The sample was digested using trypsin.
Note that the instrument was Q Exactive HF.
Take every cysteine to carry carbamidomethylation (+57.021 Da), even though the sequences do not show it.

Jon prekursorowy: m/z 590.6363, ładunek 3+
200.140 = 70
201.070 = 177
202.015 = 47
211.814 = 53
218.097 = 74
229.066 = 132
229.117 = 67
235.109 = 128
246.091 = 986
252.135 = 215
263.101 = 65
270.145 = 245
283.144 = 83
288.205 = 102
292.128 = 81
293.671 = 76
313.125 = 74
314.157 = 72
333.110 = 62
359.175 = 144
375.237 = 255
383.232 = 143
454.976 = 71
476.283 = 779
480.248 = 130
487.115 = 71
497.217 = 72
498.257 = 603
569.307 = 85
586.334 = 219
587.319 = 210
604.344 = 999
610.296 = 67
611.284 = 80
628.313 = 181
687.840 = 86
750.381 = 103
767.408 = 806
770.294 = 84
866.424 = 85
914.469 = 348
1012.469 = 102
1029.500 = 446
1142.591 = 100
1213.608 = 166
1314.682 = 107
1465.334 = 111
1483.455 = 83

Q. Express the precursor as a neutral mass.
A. (m/z − 1.00728) × 3 = 1768.887 Da.

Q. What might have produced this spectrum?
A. MNIPTALDFYQTSLR - 99%

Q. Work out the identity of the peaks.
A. 288.205 is y2, 375.237 is y3, 476.283 is y4, 604.344 is y5, 767.408 is y6, 914.469 is y7, 1029.500 is y8, 1142.591 is y9, 1213.608 is y10, 1314.682 is y11, 246.091 is b2, 359.175 is b3, 628.313 is b6, 586.334 is y5-H2O, 587.319 is y5-NH3, 293.671 is y5-H2O++, 750.381 is y6-NH3, 1012.469 is y8-NH3, 229.066 is b2-NH3, 610.296 is b6-H2O, 611.284 is b6-NH3, 218.097 is a2, 229.117 is internal LD, 235.109 is internal DF-CO, 252.135 is internal PTA-H2O, 263.101 is internal DF, 270.145 is internal PTA, 292.128 is internal YQ, 383.232 is internal IPTA, 498.257 is internal PTALD

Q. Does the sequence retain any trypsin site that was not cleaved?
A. No.

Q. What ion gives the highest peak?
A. mz=604.344; ion=y5; description=the last 5 residues (QTSLR), charge 1+

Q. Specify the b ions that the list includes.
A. b2, b3 and b6.

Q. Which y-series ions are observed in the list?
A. y2, y3, y4, y5, y6, y7, y8, y9, y10 and y11.